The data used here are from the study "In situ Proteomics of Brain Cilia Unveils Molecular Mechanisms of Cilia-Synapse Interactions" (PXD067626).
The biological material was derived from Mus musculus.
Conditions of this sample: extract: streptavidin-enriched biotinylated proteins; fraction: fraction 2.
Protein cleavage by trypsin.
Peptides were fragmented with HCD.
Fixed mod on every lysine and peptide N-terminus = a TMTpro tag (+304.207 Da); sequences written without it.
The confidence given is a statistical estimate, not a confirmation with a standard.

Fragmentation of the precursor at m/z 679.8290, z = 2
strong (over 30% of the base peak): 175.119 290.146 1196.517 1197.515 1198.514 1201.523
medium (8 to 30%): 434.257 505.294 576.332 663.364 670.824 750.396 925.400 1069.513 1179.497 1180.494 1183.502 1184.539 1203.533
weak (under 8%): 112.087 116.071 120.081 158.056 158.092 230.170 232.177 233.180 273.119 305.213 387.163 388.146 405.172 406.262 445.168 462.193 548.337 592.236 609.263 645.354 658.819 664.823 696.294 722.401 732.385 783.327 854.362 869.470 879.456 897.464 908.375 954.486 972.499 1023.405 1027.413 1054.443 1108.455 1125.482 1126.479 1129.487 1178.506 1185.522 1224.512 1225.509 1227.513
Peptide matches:
  EAASSFGDDR - 0.99
PTMs: only the fixed ones
Elemental formula: C50[13C]7H88N14[15N]2O22
Precursor error: -0.0 ppm
Cleavages seen: 9 of 9
Protein match: Propionyl-CoA carboxylase alpha chain, mitochondrial (Pcca, Q91ZA3)
Protein positions: 244-253
Organism: Mus musculus
Neutral mass: 1357.643 Da
Termini: one end was not made by the enzyme
Order not shown by the fragments: none
Labelled peaks:
| m/z | ion |
|---|---|
| 290.146 | y2 |
| 175.119 | y1 |
| 1069.513 | b8 |
| 925.400 | y9 |
| 434.257 | b1 |
| 576.332 | b3 |
| 750.396 | b5 |
| 1184.539 | b9 |
| 505.294 | b2 |
| 670.824 | prec-H2O++ |
| 663.364 | b4 |
| 273.119 | y2-NH3 |
| 120.081 | imm F |
| 732.385 | b5-H2O |
| 854.362 | y8 |
| 158.092 | y1-NH3 |
| 783.327 | y7 |
| 112.087 | imm R-NH3 |
| 897.464 | b6 |
| 609.263 | y5 |
| 954.486 | b7 |
| 696.294 | y6 |
| 388.146 | y3-NH3 |
| 406.262 | a1 |
| 445.168 | y4-NH3 |
| 462.193 | y4 |
| 908.375 | y9-NH3 |
| 869.470 | a6 |
| 592.236 | y5-NH3 |
| 722.401 | a5 |
| 879.456 | b6-H2O |
| 305.213 | intact tag |
| 405.172 | y3 |
| 387.163 | y3-H2O |
| 645.354 | b4-H2O |
| 548.337 | a3 |